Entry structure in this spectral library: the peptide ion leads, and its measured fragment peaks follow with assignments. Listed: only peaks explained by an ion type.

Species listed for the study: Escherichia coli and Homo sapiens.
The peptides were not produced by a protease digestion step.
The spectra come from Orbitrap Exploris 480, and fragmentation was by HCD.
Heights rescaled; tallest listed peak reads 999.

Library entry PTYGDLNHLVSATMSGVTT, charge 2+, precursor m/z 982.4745
110.071	358	H immonium
136.076	643	Y immonium
171.113	353	a2
181.097	269	b2-H2O
199.108	515	b2
203.103	389	y2-H2O
242.114	215	internal SAT-H2O
260.125	237	internal SAT
344.160	170	b3-H2O
506.246	183	b9++
534.218	172	b5
555.782	345	b10++
599.300	214	b11++
625.812	170	b12-H2O++
676.337	999	b13-H2O++
685.340	378	b13++
898.401	277	b8
1011.493	436	b9
1110.558	784	b10
1197.583	192	b11
1250.632	172	b12-H2O
1268.630	350	b12
1351.671	357	b13-H2O
1352.648	188	b13-NH3
1369.687	294	b13
Probability: 0.90